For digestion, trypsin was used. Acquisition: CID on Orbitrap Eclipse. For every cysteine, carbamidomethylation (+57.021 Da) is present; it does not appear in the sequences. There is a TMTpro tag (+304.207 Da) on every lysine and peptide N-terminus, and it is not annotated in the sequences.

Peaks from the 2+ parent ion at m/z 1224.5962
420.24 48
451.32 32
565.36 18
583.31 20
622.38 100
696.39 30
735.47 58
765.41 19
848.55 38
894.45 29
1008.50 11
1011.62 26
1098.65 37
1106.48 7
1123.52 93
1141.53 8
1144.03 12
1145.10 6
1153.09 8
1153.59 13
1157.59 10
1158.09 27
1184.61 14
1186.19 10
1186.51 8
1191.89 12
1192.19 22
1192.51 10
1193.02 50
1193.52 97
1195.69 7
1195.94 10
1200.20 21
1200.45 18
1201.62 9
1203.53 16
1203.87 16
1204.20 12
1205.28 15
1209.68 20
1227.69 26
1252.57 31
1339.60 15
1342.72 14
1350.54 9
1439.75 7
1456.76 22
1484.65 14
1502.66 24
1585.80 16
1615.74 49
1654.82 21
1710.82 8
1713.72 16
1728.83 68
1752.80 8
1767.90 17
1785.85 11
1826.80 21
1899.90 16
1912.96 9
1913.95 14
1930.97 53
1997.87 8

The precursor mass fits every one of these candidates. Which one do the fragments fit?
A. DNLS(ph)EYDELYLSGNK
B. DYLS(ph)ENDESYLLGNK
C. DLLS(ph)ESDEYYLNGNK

Pick B, DYLS(ph)ENDESYLLGNK. The counts of b and y ions that match are 11 for A, 20 for B and 6 for C.

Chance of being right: 99%
Interpreted peaks:
mz,ion
622.38,y3
1123.52,b7-H3PO4
1728.83,b12-H3PO4
735.47,y4
1930.97,y14-H3PO4
1615.74,b11-H3PO4
420.24,b1
848.55,y5
1098.65,y7
451.32,y1
1252.57,b8-H3PO4
696.39,b3
894.45,b5-H3PO4
1227.69,y8
1011.62,y6
1502.66,b10-H3PO4
1456.76,y10
1654.82,y12-H3PO4
1826.80,b12
1209.68,y8-H2O
583.31,b2
765.41,b4-H3PO4
565.36,y2
1767.90,y13-H3PO4
1585.80,y11
1899.90,b14-H3PO4
1713.72,b11
1339.60,b9-H3PO4
1342.72,y9
1008.50,b6-H3PO4
1785.85,b13-H3PO4
1350.54,b8
1997.87,b14
1752.80,y12
1106.48,b6